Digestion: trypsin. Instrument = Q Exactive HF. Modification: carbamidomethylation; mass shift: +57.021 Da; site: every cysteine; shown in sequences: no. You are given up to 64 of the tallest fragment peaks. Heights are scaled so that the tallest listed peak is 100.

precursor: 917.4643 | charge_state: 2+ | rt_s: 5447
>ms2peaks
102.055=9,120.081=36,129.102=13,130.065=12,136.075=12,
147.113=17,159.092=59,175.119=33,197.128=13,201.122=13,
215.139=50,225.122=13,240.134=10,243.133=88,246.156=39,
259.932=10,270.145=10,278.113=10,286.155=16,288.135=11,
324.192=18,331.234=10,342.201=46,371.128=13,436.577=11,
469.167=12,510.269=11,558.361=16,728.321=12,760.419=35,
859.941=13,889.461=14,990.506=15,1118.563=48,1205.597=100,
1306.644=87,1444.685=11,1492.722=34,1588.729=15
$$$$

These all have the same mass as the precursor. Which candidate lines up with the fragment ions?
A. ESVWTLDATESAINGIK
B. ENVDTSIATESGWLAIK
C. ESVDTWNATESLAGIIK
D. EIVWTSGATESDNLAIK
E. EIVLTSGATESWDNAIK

Candidate D, EIVWTSGATESDNLAIK. The counts of b and y ions that match are 2 for A, 2 for B, 1 for C, 12 for D and 5 for E.

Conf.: confident
Fragment matches: {"y12": 1205.60, "b2": 243.13, "y13": 1306.64, "Imm-W": 159.09, "a2": 215.14, "y11": 1118.56, "b3": 342.20, "y7": 760.42, "y14": 1492.72, "b3-H2O": 324.19, "y1": 147.11, "VW internal": 286.16, "y5": 558.36, "y9": 990.51, "y8": 889.46, "y1-H2O": 129.10, "b2-H2O": 225.12, "b4-H2O": 510.27, "WT internal": 288.14, "y3": 331.23, "a1": 102.06}